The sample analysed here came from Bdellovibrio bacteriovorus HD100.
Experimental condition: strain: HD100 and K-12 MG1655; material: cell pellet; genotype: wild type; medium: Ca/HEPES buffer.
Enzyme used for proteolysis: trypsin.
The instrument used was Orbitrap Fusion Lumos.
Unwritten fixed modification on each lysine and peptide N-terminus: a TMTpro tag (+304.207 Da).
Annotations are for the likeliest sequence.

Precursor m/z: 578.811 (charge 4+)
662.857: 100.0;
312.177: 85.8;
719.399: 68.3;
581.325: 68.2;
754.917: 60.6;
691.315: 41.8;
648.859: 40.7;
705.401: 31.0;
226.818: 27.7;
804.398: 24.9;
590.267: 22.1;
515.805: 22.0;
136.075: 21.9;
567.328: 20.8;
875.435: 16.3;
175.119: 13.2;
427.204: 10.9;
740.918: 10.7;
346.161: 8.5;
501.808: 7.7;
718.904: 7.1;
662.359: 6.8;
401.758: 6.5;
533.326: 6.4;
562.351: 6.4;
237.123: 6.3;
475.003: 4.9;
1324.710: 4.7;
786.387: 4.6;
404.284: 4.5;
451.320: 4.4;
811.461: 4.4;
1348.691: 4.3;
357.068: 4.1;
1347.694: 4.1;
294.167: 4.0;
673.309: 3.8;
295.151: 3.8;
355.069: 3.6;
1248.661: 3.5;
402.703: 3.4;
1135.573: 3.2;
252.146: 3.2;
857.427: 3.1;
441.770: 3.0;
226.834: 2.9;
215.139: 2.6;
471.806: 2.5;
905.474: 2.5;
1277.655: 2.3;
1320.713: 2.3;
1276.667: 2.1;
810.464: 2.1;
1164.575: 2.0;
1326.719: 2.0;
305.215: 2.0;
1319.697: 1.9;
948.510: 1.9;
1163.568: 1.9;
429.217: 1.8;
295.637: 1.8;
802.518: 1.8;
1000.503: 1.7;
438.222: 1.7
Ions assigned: 175.119 [y1] | 312.177 [y2] | 427.204 [y3] | 590.267 [y4] | 295.637 [y4(2+)] | 691.315 [y5] | 346.161 [y5(2+)] | 804.398 [y6] | 402.703 [y6(2+)] | 875.435 [y7] | 438.222 [y7(2+)] | 404.284 [b1] | 533.326 [b2] | 802.518 [b4] | 401.758 [b4(2+)] | 515.805 [b6(2+)] | 581.325 [b7(2+)] | 1324.710 [b8] | 662.857 [b8(2+)] | 719.399 [b9(2+)] | 754.917 [b10(2+)] | 811.461 [b11(2+)] | 294.167 [y2-18] | 295.151 [y2-17] | 673.309 [y5-18] | 786.387 [y6-18] | 857.427 [y7-18] | 429.217 [y7-18(2+)] | 441.770 [b5-17(2+)] | 215.139 [internal LT] | 136.075 [immonium Y] | 305.215 [intact tag]
Candidates: {"VEIRPMMYLALTYDHR": "high, 99%"}
Elemental formula: C98[13C]7H167N25[15N]2O27S2
Theoretical neutral mass: 2311.2142 Da
Matched intensity: 73%
Bonds covered: 13 of 15
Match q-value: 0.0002
Protein match: Dihydrolipoyllysine-residue succinyltransferase component of 2-oxoglutarate dehydrogenase complex (sucB, Q6MJP1)
Protein positions: 376-391
Stretches of unproven order: I3-R4, P5-M6